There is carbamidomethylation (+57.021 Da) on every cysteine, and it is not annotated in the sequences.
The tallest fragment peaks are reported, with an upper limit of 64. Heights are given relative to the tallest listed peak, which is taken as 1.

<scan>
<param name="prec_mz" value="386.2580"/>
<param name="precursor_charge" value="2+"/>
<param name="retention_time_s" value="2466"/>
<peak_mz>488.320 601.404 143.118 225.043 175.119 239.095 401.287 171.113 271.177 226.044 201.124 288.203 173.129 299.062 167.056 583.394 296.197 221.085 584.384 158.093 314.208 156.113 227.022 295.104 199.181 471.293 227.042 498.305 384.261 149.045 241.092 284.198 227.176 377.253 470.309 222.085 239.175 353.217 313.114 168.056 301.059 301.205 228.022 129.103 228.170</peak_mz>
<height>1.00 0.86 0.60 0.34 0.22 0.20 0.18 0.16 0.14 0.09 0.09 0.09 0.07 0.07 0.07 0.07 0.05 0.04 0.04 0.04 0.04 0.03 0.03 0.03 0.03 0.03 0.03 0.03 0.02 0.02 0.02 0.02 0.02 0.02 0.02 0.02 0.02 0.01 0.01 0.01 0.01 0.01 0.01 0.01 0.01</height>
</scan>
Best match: GLLSILR
Probability: 0.50
Competing matches: GLISLLR [0.50]
Neutral mass: 770.501 Da
Fragment matches for the first candidate: 143.118 a2; 158.093 y1-NH3; 171.113 b2; 173.129 internal LS-CO; 175.119 y1; 199.181 internal LL-CO; 201.124 internal LS; 227.176 internal LL; 271.177 y2-NH3; 284.198 b3; 288.203 y2; 296.197 internal LLS-H2O; 301.205 y5^2; 314.208 internal LLS; 353.217 b4-H2O; 377.253 precursor-H2O^2; 384.261 y3-NH3; 401.287 y3; 470.309 y4-H2O; 471.293 y4-NH3; 488.320 y4; 583.394 y5-H2O; 601.404 y5

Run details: Source organism: Homo sapiens. The sample: material: lens fiber cells; extract: urea-insoluble fraction. Digestion was done with trypsin. Tandem mass spectra were obtained on Q Exactive by means of HCD fragmentation.